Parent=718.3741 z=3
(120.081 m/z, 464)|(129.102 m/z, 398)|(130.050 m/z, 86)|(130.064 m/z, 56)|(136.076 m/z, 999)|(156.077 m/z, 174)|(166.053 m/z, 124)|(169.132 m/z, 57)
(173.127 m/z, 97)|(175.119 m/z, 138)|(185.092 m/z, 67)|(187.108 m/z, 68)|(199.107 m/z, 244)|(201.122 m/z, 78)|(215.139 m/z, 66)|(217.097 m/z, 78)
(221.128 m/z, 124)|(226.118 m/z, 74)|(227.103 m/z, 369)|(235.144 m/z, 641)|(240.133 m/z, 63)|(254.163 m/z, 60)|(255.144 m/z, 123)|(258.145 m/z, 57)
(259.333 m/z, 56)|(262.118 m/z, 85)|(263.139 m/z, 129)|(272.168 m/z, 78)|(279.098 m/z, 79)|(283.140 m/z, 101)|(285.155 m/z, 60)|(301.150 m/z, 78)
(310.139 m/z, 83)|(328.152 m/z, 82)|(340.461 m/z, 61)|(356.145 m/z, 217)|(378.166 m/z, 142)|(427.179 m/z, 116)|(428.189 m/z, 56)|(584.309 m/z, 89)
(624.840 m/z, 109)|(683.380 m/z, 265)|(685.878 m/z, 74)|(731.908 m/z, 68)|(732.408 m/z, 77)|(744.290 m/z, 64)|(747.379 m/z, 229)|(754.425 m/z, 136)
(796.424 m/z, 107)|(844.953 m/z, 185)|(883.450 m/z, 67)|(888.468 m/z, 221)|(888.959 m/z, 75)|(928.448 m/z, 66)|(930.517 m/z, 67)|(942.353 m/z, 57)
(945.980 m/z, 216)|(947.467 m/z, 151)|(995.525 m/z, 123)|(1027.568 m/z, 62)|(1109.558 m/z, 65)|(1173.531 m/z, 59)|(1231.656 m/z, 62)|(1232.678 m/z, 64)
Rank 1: VYDSPETIPRPISNPSQPR (firm)
Theoretical neutral mass: 2152.0913 Da
Precursor mass error: +4.3 ppm
Backbone bonds with an ion: 10 of 18
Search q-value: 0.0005
Order not fixed by the main ion series: V1-Y2, T7-I8, P9-R10, P11-N14, P15-Q17
Ions assigned: 136.076 Y immonium, 175.119 y1, 235.144 a2, 255.144 y2-NH3, 263.139 b2, 272.168 y2, 378.166 b3, 584.309 y5, 624.840 y11^2, 731.908 y13^2, 732.408 y13^2 13C, 796.424 y14^2, 844.953 y15^2, 888.468 y16^2, 945.980 y17^2, 995.525 y9, 1231.656 y11-NH3

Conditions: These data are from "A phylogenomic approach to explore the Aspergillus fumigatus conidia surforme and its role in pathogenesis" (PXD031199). Recorded for this sample: material: conidial surface peptides (trypsin shaving); medium: potato dextrose agar. The sample was digested using trypsin. Data acquired on Q Exactive HF.